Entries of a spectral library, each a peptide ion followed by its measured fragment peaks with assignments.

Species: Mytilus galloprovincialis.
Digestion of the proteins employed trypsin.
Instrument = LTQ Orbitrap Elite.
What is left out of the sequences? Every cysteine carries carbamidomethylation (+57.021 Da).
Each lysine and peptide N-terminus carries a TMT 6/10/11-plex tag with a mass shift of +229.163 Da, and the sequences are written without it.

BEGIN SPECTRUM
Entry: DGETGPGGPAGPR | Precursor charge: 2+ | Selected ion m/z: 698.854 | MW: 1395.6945
peak,m/e,rel_int,label
1,155.082,24,
2,158.093,20,y1-NH3
3,173.093,18,
4,175.119,35,y1
5,186.153,18,
6,188.160,31,
7,212.103,17,int GPG
8,230.170,195,intact tag
9,253.242,476,
10,255.145,75,y2-NH3
11,257.255,542,
12,259.275,384,
13,272.172,25,y2
14,273.212,52,
15,312.167,115,y3-NH3
16,329.194,44,y3
17,340.162,17,
18,345.197,113,b1
19,351.311,22,
20,376.276,41,
21,402.220,37,b2
22,437.215,23,int PGGPAG
23,480.257,52,y5-NH3
24,497.285,38,y5
25,503.267,75,a3
26,531.261,122,b3
27,537.279,39,y6-NH3
28,562.339,51,
29,588.284,22,
30,604.314,26,a4
31,614.297,29,b4-H2O
32,619.325,24,
33,627.403,46,
34,632.309,69,b4
35,647.322,34,
36,671.319,32,b5-H2O
37,677.365,29,
38,689.330,194,b5
39,691.356,28,y8-NH3
40,708.379,81,y8
41,748.372,47,y9-NH3
42,765.398,121,y9
43,833.385,60,
44,843.403,83,b7
45,866.449,158,y10
46,872.434,41,a8
47,882.414,30,b8-H2O
48,900.426,330,b8
49,978.479,17,
50,995.484,36,y11
51,1040.518,92,a10
52,1052.512,476,y12
53,1068.510,104,b10
54,1125.528,50,b11
55,1167.534,106,
56,1195.557,26,
57,1221.549,34,
58,1222.563,50,
59,1223.557,57,
60,1237.590,33,
61,1238.579,126,
62,1239.580,999,
63,1241.584,275,
64,1396.704,186,prec
END SPECTRUM
Assignment confidence: 99%

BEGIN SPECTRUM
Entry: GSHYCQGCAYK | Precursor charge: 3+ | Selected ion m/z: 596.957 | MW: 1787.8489
peak,m/e,rel_int,label
1,110.071,119,imm(H)
2,133.043,133,imm(C(cam))
3,136.076,509,imm(Y)
4,168.490,52,
5,175.118,76,
6,175.155,57,
7,187.107,84,
8,202.623,58,
9,230.170,377,intact tag
10,251.247,712,
11,255.260,910,
12,259.275,999,
13,274.186,57,
14,346.228,87,a2
15,350.792,54,
16,351.777,56,
17,371.200,69,
18,374.222,221,b2
19,376.275,270,y1
20,444.265,349,
21,467.932,56,
22,470.799,66,
23,483.286,261,a3
24,511.281,578,b3
25,523.533,57,
26,539.339,170,y2
27,548.359,102,
28,558.307,126,
29,569.982,65,
30,589.890,64,
31,610.375,195,y3
32,611.446,57,
33,629.343,109,
34,643.281,60,
35,646.350,133,a4
36,669.124,57,
37,674.345,167,b4
38,682.634,65,
39,700.377,166,
40,716.775,62,
41,720.898,73,
42,734.238,66,
43,771.414,74,
44,782.119,89,
45,795.556,67,
46,806.378,105,
47,814.886,90,
48,827.425,206,y5
49,957.607,73,
50,962.539,86,
51,995.842,78,
52,1034.251,96,
53,1034.553,78,
54,1036.562,179,
55,1038.569,148,
56,1160.104,79,
57,1182.225,82,
58,1261.765,88,
59,1327.279,89,
60,1422.768,77,
61,1486.461,134,
62,1502.221,88,
63,1548.481,97,
64,1646.866,99,
END SPECTRUM
Assignment confidence: 99%

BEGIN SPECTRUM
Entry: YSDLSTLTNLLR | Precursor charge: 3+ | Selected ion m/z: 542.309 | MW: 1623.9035
peak,m/e,rel_int,label
1,156.113,19,
2,161.092,16,
3,175.119,108,y1
4,187.144,49,
5,199.181,19,
6,200.139,18,
7,216.098,61,int TN
8,230.170,78,intact tag
9,238.155,29,
10,242.565,14,
11,251.248,36,
12,255.261,32,
13,257.255,59,
14,259.275,76,
15,271.176,50,y2-NH3
16,288.204,36,y2
17,329.182,49,int LTN
18,365.240,26,
19,393.233,60,b1
20,401.288,33,y3
21,419.857,17,
22,462.255,26,b2-H2O
23,480.266,68,b2
24,498.305,29,y4-NH3
25,515.329,98,y4
26,521.030,15,
27,523.309,39,
28,572.353,26,
29,583.320,15,
30,587.912,16,
31,595.293,999,b3
32,616.378,388,y5
33,641.555,15,
34,656.825,16,
35,678.956,17,
36,680.380,31,a4
37,708.376,175,b4
38,711.454,15,y6-H2O
39,724.658,15,
40,729.461,156,y6
41,757.829,15,
42,767.418,28,a5
43,777.398,176,b5-H2O
44,795.407,132,b5
45,812.501,26,y7-H2O
46,829.461,19,
47,830.512,92,y7
48,830.768,16,
49,840.566,16,
50,850.442,15,
51,852.436,19,
52,868.462,26,a6
53,878.443,103,b6-H2O
54,881.520,46,
55,896.457,20,b6
56,917.539,47,y8
57,964.594,17,
58,1047.125,17,
59,1157.151,17,
60,1192.999,16,
61,1243.800,19,
62,1257.713,20,
63,1280.224,19,
64,1547.151,20,
END SPECTRUM
Assignment confidence: 99%

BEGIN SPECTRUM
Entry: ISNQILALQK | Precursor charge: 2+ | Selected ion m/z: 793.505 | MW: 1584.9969
peak,m/e,rel_int,label
1,110.072,90,
2,188.160,70,
3,206.936,44,
4,230.170,764,intact tag
5,253.241,672,
6,257.255,677,
7,259.274,999,
8,315.259,199,a1
9,330.142,63,int SNQ
10,338.460,39,
11,343.254,144,b1
12,376.276,172,y1
13,428.189,39,
14,430.286,98,b2
15,467.487,37,
16,504.335,142,y2
17,516.334,54,a3
18,544.330,90,b3
19,560.440,40,
20,575.020,49,
21,585.080,50,
22,598.900,37,
23,617.418,207,y3
24,644.395,91,a4
25,671.381,38,
26,672.388,472,b4
27,688.456,198,y4
28,702.406,40,
29,706.712,42,
30,720.329,39,
31,725.588,45,
32,725.686,40,
33,757.479,101,a5
34,785.474,368,b5
35,796.382,37,
36,801.540,191,y5
37,846.687,39,
38,870.557,65,a6
39,872.971,41,
40,873.063,39,
41,898.055,41,
42,898.556,440,b6
43,908.707,42,
44,914.626,79,y6
45,929.767,44,
46,961.795,53,
47,969.591,220,b7
48,1082.678,79,b8
49,1087.235,65,
50,1138.088,52,
51,1140.178,48,
52,1183.041,46,
53,1234.081,54,
54,1243.759,195,y9
55,1245.628,54,
56,1249.337,59,
57,1283.583,53,
58,1357.847,53,
59,1411.846,85,
60,1413.858,53,
61,1427.870,103,
62,1428.874,496,
63,1431.869,90,
64,1453.447,57,
END SPECTRUM
Assignment confidence: 99%